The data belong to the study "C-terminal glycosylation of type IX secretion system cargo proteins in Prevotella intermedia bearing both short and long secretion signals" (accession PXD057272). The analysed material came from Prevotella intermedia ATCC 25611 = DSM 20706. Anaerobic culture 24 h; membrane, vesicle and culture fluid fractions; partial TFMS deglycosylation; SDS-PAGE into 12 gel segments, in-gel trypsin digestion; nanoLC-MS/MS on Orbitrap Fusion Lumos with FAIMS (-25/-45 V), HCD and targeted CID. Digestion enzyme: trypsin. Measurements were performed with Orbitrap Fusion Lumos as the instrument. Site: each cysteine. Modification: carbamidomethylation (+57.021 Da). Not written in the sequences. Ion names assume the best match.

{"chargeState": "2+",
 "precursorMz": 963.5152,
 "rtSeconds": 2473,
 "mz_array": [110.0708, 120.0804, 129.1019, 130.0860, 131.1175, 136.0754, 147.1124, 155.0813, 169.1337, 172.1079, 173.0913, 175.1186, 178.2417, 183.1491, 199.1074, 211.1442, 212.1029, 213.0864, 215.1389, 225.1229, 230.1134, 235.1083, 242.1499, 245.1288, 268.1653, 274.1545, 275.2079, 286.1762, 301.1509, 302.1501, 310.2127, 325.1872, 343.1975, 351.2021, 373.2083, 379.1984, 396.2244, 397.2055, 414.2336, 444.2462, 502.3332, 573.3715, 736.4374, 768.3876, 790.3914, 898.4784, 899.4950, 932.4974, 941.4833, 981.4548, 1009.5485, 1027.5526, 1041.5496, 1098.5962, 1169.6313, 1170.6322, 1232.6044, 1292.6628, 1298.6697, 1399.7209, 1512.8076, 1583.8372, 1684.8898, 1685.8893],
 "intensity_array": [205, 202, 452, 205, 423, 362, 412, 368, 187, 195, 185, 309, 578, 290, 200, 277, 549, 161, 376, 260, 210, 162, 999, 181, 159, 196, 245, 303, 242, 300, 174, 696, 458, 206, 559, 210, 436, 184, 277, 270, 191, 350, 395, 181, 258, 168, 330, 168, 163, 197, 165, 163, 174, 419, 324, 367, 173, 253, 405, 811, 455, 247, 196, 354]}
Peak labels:
- y1 +K, 147.1124
- y2 +K, 275.2079
- y4 +NL, 502.3332
- y5 +A, 573.3715
- y6 +Y, 736.4374
- y9 +AQY, 1098.5962
- y10 +A, 1169.6313
- y11 +E, 1298.6697
- y12 +T, 1399.7209
- y13 +L, 1512.8076
- y14 +A, 1583.8372
- y15 +T, 1684.8898
- b2 +IQ, 242.1499
- b3 +T, 343.1975
- b4 +A, 414.2336
- b9, 899.4950
- b10 +Q, 1027.5526
- y1-H2O, 129.1019
- y1-NH3, 130.0860
- b2-NH3, 225.1229
- b3-H2O, 325.1872
- b4-H2O, 396.2244
- b4-NH3, 397.2055
- internal TA-H2O, 155.0813
- internal TA, 173.0913
- internal QT-H2O, 212.1029
- internal LT, 215.1389
- internal QT, 230.1134
- internal YA, 235.1083
- internal TAL-H2O, 268.1653
- internal TAL, 286.1762
- internal QTA, 301.1509
- Imm-Y, 136.0754
- y10+i, 1170.6322
- y15+i, 1685.8893
Leading candidate: IQTALTEAAQYYANLKK (confidence 99%)
Modifications: none
Chemical formula: C87H140N22O27
Calculated mass: 1925.0258 Da
Error: -5.2 ppm
Share of listed intensity explained: 64%
Cleavages seen: 14 of 16
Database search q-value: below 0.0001
Taxon: Prevotella intermedia
Order not shown by the fragments: I1-Q2, N14-L15